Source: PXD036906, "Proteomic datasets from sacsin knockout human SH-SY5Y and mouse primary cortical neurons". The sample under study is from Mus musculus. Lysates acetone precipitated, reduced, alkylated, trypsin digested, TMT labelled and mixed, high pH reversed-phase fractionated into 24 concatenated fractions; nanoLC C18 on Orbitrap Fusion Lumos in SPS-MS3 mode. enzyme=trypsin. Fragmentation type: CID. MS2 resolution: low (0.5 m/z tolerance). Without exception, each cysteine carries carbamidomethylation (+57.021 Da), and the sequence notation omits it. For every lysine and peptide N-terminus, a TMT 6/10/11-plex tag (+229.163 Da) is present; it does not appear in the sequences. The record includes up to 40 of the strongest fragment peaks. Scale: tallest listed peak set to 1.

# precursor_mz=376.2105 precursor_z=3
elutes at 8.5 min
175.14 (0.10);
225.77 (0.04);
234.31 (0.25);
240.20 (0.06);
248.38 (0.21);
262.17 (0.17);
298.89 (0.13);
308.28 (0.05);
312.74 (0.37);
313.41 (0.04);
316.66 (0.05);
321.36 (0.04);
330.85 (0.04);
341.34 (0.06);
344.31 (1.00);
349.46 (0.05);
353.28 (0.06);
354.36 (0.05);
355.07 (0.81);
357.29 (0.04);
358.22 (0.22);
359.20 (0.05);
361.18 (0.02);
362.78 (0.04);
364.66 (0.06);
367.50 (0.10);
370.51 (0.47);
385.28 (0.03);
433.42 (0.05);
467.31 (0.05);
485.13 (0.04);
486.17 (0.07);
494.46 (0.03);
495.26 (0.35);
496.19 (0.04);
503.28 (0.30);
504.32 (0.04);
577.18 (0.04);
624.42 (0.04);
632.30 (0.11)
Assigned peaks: 175.14 = y1; 248.38 = b2++; 262.17 = y2; 312.74 = b3++; 316.66 = y5++; 358.22 = b1; 359.20 = b1 isotope; 370.51 = precursor-H2O+++; 385.28 = y6++; 433.42 = b5++; 467.31 = a2; 495.26 = b2; 496.19 = b2 isotope; 503.28 = y4; 504.32 = y4 isotope; 624.42 = b3; 632.30 = y5
Call: QHEQLSR - 0.98
Calculated mass: 1125.6094 Da
Precursor mass error: +0.3 ppm
Matched intensity: 46%
Species: Mus musculus
Order not fixed by the main ion series: Q4-L5